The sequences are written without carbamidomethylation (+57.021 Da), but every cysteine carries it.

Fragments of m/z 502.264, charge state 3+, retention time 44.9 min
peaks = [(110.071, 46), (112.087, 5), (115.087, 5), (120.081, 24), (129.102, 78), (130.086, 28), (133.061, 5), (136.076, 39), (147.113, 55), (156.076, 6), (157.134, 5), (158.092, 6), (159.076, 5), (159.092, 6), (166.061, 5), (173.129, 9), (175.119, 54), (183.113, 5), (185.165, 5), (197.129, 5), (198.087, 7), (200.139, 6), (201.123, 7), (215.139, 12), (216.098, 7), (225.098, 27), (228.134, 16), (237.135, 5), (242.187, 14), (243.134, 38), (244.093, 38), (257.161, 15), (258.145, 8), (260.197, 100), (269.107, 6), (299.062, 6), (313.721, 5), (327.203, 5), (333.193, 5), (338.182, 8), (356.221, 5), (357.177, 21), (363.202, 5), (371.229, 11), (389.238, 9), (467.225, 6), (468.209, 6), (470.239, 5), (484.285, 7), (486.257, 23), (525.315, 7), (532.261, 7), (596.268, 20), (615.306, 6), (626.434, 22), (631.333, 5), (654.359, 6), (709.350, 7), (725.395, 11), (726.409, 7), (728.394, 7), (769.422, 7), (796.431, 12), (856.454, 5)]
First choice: SHIEEIAAEHQLK [0.99]
Share of listed intensity explained: 46%
Backbone bonds with an ion: 10 of 12
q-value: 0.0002
What each peak is:
110.071: Imm-H
129.102: y1-H2O
130.086: y1-NH3
147.113: y1
225.098: b2
242.187: y2-H2O
260.197: y2
338.182: b3
363.202: y6^2
371.229: y3-NH3
467.225: b4
525.315: y4
596.268: b5
654.359: y5
709.350: b6
725.395: y6
796.431: y7

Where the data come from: Protein cleavage by trypsin. The spectra come from Orbitrap Exploris 480, and fragmentation was by HCD.